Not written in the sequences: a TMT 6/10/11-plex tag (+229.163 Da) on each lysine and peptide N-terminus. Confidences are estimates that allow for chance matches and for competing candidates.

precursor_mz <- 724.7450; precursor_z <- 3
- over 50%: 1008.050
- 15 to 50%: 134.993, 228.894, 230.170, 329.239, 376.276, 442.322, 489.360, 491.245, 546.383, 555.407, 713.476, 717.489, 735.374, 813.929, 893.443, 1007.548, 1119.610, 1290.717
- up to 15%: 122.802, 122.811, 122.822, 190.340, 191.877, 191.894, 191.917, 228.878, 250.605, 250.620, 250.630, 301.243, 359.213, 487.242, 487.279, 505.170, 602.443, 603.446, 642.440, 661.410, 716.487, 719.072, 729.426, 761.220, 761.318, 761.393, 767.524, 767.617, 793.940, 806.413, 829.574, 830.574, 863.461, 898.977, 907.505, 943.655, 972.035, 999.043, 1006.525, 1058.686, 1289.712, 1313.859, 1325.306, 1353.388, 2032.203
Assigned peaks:
m/z 230.17: whole tag
m/z 359.21: b1
m/z 376.28: y1
m/z 546.38: y3
m/z 661.41: y4
m/z 719.07: precursor-17^3
m/z 729.43: y8^2
m/z 793.94: y9^2
m/z 813.93: b9^2
m/z 863.46: b10^2
m/z 898.98: b11^2
m/z 907.51: y11^2
Possible identities:
- ENLEEYFKDVAK (0.90)
Calculated mass: 2171.2083 Da; Precursor error: +2.3 ppm; Species: Lacticaseibacillus rhamnosus; Precursor neutral mass: 2171.213 Da

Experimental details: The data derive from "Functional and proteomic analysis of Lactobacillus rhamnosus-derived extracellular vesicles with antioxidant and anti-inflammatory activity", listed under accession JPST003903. Derived from Lacticaseibacillus rhamnosus. Proteins were cut into peptides with trypsin. For these spectra the fragmentation method was HCD.